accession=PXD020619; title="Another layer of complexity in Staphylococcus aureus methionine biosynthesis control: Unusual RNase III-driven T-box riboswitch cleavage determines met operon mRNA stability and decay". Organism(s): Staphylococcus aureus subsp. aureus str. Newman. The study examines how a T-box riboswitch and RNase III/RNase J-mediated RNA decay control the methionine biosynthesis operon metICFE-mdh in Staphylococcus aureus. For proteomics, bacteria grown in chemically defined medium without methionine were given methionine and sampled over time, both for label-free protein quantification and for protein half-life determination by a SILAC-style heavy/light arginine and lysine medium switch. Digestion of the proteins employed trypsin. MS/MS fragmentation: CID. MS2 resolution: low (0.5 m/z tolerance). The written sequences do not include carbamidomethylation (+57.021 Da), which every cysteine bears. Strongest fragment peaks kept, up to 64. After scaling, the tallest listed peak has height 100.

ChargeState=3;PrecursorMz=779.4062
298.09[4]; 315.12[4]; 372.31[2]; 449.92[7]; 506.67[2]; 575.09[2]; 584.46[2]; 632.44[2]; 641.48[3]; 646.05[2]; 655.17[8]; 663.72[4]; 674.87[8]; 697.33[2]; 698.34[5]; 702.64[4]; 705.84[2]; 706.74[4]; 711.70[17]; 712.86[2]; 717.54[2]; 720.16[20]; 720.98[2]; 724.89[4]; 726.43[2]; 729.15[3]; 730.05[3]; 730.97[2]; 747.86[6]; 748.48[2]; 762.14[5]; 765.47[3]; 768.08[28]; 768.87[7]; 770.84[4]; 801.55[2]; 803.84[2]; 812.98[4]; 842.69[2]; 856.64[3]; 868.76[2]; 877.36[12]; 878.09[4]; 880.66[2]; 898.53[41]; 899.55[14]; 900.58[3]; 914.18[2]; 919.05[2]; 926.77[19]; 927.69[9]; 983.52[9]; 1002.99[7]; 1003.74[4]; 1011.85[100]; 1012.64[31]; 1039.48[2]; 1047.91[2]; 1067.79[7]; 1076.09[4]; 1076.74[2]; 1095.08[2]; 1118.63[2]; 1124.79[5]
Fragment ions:
702.64,y6
801.55,y7
898.53,y8
575.09,y10^2+
877.36,y15^2+
926.77,y16^2+
983.52,y17^2+
372.31,b3
584.46,b5
842.69,b7
663.72,b11^2+
720.16,b12^2+
1011.85,y9 or y18^2+
899.55,y8 M+1
First choice: WQGLVEEFKAHLPVNENTPK
Conf.: confident
Alternative assignments: none
Modifications: none; Elemental formula: C107H162N28O31; Theoretical neutral mass: 2335.1961 Da; Precursor error: +0.3 ppm; Bond coverage: 9 of 19; Source protein: Threonine synthase (thrC, A0A0H3KG89); Protein positions: 4-23; Species: Staphylococcus aureus; Precursor neutral mass: 2335.197 Da; Order taken from the database: W1-G3, F8-A10, N15-K20